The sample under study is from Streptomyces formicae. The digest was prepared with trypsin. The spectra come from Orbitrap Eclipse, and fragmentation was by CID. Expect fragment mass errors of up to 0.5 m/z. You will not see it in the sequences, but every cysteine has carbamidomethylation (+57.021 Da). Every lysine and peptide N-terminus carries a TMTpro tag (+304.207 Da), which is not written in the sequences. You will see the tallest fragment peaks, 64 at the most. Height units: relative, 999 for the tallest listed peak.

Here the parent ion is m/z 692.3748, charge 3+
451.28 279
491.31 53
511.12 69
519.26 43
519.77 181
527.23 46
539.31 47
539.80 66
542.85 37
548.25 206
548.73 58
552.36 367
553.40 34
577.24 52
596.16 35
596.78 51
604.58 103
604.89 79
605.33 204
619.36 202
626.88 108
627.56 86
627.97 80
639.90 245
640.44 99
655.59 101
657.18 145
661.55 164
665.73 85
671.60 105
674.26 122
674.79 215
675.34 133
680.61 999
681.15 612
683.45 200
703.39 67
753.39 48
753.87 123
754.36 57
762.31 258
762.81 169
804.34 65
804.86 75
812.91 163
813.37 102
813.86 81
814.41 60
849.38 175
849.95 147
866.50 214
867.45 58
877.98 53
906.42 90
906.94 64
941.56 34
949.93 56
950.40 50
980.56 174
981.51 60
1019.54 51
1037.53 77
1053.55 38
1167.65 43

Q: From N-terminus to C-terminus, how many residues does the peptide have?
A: 13 residues long.

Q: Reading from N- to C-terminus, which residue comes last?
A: Lysine (K).

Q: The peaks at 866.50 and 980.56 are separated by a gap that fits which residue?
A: Difference 114.06, in line with asparagine (N) (residue mass 114.04).

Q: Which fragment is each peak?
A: 451.28 (y1 +K) | 552.36 (y2 +T) | 680.61 (y3 +Q) | 941.56 (y5 +M[Oxidation]N) | 548.25 (y7(2+) +GP) | 605.33 (y8(2+) +N) | 703.39 (b4) | 866.50 (b5 +Y) | 980.56 (b6 +N) | 1037.53 (b7 +G) | 519.26 (b7(2+)) | 762.31 (b11(2+)) | 812.91 (b12(2+) +T) | 1019.54 (b7-H2O) | 753.39 (b11-H2O(2+)) | 553.40 (y2+i) | 867.45 (b5+i) | 981.51 (b6+i)

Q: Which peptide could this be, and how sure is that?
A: VADLYNGPM[Oxidation]NQTK
Match probability: 99%

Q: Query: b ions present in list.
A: b4, b5, b6, b7, b11 and b12.

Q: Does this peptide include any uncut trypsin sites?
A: No.

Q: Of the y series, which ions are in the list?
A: y1, y2, y3, y5, y7 and y8.

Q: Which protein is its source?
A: cAMP-binding proteins-catabolite gene activator and regulatory subunit of cAMP-dependent protein kinase (KY5_0683, A0A291Q1T7), residues 270 to 282.